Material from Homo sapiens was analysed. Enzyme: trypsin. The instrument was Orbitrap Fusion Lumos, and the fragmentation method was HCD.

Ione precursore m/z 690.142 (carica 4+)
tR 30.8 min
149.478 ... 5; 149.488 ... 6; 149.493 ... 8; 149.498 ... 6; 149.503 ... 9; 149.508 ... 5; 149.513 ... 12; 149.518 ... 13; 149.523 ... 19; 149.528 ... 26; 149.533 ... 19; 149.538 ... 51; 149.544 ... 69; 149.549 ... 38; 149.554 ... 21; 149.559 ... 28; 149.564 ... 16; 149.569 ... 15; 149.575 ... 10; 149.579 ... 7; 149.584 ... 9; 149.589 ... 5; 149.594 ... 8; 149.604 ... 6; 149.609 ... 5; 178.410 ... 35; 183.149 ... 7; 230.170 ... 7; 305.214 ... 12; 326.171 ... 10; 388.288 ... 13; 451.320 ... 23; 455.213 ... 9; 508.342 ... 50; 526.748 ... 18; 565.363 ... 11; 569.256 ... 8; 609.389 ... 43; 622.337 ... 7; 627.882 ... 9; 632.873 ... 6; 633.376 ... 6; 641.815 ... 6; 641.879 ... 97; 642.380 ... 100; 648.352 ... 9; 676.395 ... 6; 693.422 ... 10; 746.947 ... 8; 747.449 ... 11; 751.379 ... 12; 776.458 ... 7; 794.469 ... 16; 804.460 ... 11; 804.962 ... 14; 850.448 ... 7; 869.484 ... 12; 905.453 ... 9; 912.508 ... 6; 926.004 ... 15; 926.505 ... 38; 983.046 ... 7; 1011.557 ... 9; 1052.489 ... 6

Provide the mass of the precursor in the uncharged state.
From (m/z − 1.00728) × 4 we get 2756.539 Da.

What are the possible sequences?
(+304.21)-STEEVK(+304.21)PIDENLGQTGK(+304.21) (confidence 99%)

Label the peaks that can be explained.
451.320: y1, 508.342: y2, 609.389: y3, 794.469: y5, 622.337: b3, 751.379: b4, 850.448: b5, 641.879: b6++, 746.947: b8++, 804.460: b9++, 926.004: b11++, 776.458: y5-H2O, 632.873: b6-H2O++, 326.171: internal PID, 455.213: internal PIDE, 569.256: internal PIDEN, 305.214: cleaved tag, 633.376: b6-H2O++ isotope, 642.380: b6++ isotope, 747.449: b8++ isotope, 804.962: b9++ isotope

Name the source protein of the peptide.
Acyl-CoA-binding domain-containing protein 5 (ACBD5, Q5T8D3), residues 262 to 278.

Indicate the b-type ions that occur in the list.
b3, b4, b5, b6, b8, b9 and b11.

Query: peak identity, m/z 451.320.
The ion observed at m/z 451.320 is y1. It represents the last residue (K), charge 1+.